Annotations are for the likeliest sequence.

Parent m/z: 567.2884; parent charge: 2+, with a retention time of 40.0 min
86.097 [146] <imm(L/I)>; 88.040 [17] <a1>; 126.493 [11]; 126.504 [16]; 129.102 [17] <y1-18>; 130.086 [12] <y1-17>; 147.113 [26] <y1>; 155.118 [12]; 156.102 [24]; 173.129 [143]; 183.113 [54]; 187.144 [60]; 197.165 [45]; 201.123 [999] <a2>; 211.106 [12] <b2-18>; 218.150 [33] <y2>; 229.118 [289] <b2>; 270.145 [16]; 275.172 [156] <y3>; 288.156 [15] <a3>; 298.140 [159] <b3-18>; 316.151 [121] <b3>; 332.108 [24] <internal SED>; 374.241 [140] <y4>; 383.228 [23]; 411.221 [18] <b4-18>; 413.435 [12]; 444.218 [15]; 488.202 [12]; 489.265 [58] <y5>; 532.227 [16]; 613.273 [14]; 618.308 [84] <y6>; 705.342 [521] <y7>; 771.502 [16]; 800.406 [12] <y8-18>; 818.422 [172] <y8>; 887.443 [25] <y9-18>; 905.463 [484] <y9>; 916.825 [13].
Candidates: {"DLSLSEDVGAK": "almost certain"}
Molecular formula: C47H80N12O20
Calculated monoisotopic mass: 1132.5612 Da
Precursor error: +0.9 ppm
Bonds covered: 9 of 10
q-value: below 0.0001
Species: Sordaria macrospora
Measured neutral mass: 1132.562 Da

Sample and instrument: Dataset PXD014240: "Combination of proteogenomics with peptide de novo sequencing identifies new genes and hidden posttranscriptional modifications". The sample analysed here came from Sordaria macrospora. Recorded for this sample: strain: R19027 (wild type); genotype: wild type; genome: PRJNA391581; material: mycelium; time: 7 days; medium: BMM liquid medium; method: trypsin digestion, pH 8. Digestion of the proteins employed trypsin.